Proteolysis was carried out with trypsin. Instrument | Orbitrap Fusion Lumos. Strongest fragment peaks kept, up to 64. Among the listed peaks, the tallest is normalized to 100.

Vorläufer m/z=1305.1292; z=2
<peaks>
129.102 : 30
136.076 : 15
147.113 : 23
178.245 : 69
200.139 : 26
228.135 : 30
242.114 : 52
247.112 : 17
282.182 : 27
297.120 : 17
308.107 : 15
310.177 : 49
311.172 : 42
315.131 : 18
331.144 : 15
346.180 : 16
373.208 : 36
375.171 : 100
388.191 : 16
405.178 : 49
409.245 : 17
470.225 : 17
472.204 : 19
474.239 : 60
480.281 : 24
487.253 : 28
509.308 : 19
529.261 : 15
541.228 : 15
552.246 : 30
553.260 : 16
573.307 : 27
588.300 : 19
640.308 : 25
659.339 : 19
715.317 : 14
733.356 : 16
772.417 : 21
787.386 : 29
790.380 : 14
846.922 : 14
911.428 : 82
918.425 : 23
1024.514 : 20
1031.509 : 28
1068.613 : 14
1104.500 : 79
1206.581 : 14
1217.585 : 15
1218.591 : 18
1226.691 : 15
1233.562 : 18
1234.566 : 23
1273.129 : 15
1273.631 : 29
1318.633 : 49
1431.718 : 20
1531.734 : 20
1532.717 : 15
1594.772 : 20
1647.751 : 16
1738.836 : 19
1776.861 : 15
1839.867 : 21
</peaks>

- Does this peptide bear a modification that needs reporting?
  Yes, it has oxidation on M3 and carbamidomethylation on C19.

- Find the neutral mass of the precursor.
  2608.244 Da, obtained as 2 × (m/z − 1.00728).

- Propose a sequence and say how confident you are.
  NLM[Oxidation]VVFDKDGAVASDLMFC[Carbamidomethyl]AVYK
Confidence: high

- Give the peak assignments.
  - y1-H2O, 129.102
- imm(Y), 136.076
- y1, 147.113
- a2, 200.139
- b2, 228.135
- y2, 310.177
- b3-CH4SO, 311.172
- C[Carbamidomethyl]AV internal, 331.144
- M[Oxidation]VV internal, 346.180
- b3, 375.171
- y3, 409.245
- b4, 474.239
- y4, 480.281
- b5-CH4SO, 509.308
- b5, 573.307
- y5, 640.308
- y6, 787.386
- y7, 918.425
- y8, 1031.509
- b11, 1206.581
- y10, 1233.562
- y10+i, 1234.566
- prec-CH4SO²⁺, 1273.129
- prec-CH4SO²⁺+i, 1273.631
- y14, 1531.734

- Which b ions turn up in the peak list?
  b2, b3, b4, b5 and b11.